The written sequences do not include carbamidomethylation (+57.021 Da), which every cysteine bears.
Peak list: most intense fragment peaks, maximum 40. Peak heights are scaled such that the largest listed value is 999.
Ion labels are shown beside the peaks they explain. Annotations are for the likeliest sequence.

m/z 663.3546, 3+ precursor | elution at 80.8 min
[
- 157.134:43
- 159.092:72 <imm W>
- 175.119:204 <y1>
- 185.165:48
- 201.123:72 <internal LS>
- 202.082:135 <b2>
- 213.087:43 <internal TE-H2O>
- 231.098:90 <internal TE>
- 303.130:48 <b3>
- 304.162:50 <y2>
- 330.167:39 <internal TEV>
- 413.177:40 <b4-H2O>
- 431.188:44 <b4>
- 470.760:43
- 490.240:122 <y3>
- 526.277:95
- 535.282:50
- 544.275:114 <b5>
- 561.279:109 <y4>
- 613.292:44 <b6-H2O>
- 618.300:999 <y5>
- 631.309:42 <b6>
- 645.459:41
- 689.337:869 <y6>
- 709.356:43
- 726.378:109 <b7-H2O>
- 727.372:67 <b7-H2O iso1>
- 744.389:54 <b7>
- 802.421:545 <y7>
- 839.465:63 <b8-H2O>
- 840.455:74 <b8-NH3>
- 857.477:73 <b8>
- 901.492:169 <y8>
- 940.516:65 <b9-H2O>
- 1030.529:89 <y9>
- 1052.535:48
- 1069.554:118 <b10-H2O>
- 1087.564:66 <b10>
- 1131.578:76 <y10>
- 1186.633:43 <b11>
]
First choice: SNTQLSLLTEVLAGAWER (confident)
Mods: none | Elemental formula: C87H142N24O29 | Precursor error: +2.3 ppm | Matched intensity: 92% | Backbone bonds with an ion: 16 of 17 | Protein match: LysR family transcriptional regulator (GPY51_09135, A0A6L9JIG1) | Location: 123-140 | Organism: Photorhabdus laumondii | Stretches of unproven order: S1-N2

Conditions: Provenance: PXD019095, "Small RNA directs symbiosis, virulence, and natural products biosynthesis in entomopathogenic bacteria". Sample from Photorhabdus laumondii. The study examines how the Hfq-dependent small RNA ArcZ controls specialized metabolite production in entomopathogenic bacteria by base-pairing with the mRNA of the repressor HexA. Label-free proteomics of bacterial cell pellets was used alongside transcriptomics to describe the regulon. Proteins were digested with trypsin. Spectra from Q Exactive.